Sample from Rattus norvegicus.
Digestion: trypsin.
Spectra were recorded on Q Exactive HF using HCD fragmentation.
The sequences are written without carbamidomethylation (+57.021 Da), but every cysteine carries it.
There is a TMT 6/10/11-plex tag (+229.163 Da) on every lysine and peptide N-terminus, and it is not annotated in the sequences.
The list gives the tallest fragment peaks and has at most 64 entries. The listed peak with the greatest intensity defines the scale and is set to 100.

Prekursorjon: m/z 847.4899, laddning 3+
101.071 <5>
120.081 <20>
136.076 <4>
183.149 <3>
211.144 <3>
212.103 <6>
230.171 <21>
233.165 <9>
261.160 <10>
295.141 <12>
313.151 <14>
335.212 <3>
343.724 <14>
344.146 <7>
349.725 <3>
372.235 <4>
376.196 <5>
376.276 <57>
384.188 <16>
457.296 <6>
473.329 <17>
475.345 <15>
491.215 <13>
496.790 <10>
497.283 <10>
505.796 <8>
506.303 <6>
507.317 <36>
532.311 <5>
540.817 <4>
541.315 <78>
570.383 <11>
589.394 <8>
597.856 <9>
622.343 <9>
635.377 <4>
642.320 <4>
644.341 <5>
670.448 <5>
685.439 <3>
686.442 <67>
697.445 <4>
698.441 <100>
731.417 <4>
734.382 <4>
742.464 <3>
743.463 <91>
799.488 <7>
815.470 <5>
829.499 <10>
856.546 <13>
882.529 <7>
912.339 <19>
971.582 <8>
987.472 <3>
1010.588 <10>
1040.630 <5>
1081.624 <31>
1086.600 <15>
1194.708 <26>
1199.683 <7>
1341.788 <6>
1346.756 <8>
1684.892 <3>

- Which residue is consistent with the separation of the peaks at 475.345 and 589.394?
  Between the peaks lies a gap of 114.049, matching asparagine (N), for which the residue mass is 114.043.

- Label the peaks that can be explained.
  {"y1 +K": 376.276, "y2 +V": 475.345, "y3 +N": 589.394, "y4 +P": 686.442, "y4²⁺": 343.724, "y5 +G": 743.463, "y5²⁺": 372.235, "y6 +L": 856.546, "y7 +D": 971.582, "y8 +D": 1086.600, "y9 +L": 1199.683, "y10 +F": 1346.756, "b2 +LN": 457.296, "b3 +L": 570.383, "b4 +Q": 698.441, "b6 +PS": 882.529, "b7 +Q": 1010.588, "b8 +A": 1081.624, "b9 +I": 1194.708, "b10 +F": 1341.788, "y4-NH3²⁺": 335.212, "a4": 670.448, "int(PN)": 212.103, "int(IF-CO)": 233.165, "int(IF)": 261.160, "int(QPS-H2O)": 295.141, "int(QPS)": 313.151, "int(LDD)": 344.146, "int(PSQA)": 384.188, "int(FLDD)": 491.215, "int(PSQAIF)": 644.341, "imm. Q": 101.071, "imm. F": 120.081, "whole tag": 230.171}

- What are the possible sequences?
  {"LNLQPSQAIFLDDLGPNVK": "99%"}

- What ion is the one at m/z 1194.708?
  m/z 1194.708 represents b9, namely the first 9 residues (LNLQPSQAI), charge 1+.